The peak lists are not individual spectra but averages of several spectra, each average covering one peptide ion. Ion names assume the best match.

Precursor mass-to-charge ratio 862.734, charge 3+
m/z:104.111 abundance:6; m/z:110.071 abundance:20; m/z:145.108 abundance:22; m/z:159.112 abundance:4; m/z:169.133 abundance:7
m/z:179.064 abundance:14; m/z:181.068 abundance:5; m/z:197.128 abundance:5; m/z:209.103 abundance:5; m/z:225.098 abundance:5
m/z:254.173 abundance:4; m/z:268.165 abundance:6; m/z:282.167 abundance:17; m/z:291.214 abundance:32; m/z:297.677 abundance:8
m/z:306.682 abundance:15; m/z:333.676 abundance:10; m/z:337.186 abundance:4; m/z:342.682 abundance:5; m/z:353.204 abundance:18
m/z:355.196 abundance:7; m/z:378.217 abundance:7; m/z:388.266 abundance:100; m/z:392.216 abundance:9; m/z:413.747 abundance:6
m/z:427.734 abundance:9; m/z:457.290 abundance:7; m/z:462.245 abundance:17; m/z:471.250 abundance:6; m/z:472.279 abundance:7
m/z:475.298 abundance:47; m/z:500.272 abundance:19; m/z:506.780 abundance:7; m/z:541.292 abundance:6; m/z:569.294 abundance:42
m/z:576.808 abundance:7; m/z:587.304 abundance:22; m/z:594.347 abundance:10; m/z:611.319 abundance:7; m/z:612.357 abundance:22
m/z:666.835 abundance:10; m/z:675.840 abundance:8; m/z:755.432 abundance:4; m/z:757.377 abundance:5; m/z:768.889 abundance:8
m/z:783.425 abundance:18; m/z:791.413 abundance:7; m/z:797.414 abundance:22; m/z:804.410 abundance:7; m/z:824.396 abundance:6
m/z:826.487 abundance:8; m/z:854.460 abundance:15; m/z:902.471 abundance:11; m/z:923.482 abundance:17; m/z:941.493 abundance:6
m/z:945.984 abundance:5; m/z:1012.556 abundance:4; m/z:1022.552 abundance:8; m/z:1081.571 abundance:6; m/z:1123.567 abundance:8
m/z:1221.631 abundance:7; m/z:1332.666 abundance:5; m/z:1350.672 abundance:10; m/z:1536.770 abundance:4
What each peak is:
| m/z | ion |
|---|---|
| 291.214 | y1 |
| 388.266 | y2 |
| 475.298 | y3 |
| 612.357 | y4 |
| 306.682 | y4²⁺ |
| 826.487 | y6 |
| 413.747 | y6²⁺ |
| 1012.556 | y8 |
| 506.780 | y8²⁺ |
| 282.167 | b1 |
| 353.204 | b2 |
| 500.272 | b3 |
| 587.304 | b4 |
| 342.682 | b5²⁺ |
| 783.425 | b6 |
| 392.216 | b6²⁺ |
| 854.460 | b7 |
| 427.734 | b7²⁺ |
| 941.493 | b8 |
| 471.250 | b8²⁺ |
| 457.290 | y3-H2O |
| 594.347 | y4-H2O |
| 297.677 | y4-H2O²⁺ |
| 1081.571 | y9-H3PO4 |
| 541.292 | y9-H3PO4²⁺ |
| 576.808 | y10-H3PO4²⁺ |
| 569.294 | b4-H2O |
| 333.676 | b5-H2O²⁺ |
| 923.482 | b8-H2O |
| 462.245 | b8-H2O²⁺ |
| 1022.552 | b9-H2O |
| 254.173 | a1 |
| 472.279 | a3 |
| 755.432 | a6 |
| 169.133 | int(PV-CO) |
| 197.128 | int(PV) |
| 225.098 | int(HS) |
| 268.165 | int(PVA) |
| 355.196 | int(SPVA) |
| 110.071 | H immonium |
| 145.108 | cleaved tag |
Match: (+144.10)-HAFSPVASVES(+79.97)AS(+79.97)GETLHSPK(+144.10)
Conf.: 90%
Runners-up: (+144.10)-HAFSPVAS(+79.97)VESAS(+79.97)GETLHSPK(+144.10) [10%]
Positional isomers that this scan does not fully resolve.
PTMs: an iTRAQ 4-plex tag on the N-terminus, phosphorylation on S11, phosphorylation on S13 and an iTRAQ 4-plex tag on K21
Formula: C101[13C]6H170N28[15N]2O40P2
Theoretical neutral mass: 2585.1808 Da
Intensity explained: 78%
Bond coverage: 14 of 20
From protein: Alpha-2-HS-glycoprotein (Ahsg, P29699)
Location: 302-322
Organism: Mus musculus
Order taken from the database: V9-S13, G14-E15, T16-L17

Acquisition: The sample under study is from Mus musculus. MS2 fragmentation method: HCD.